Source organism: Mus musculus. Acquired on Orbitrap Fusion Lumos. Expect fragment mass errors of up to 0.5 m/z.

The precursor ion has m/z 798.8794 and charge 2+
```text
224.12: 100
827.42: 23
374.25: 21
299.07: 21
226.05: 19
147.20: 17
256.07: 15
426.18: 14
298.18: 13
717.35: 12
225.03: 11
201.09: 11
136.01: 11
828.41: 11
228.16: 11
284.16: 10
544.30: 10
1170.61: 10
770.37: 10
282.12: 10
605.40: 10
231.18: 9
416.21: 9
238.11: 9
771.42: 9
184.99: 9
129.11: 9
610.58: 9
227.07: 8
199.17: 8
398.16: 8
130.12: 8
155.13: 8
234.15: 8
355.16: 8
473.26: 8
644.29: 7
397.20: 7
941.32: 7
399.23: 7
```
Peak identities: none
Putative peptide: no confident match
Measured neutral mass: 1595.744 Da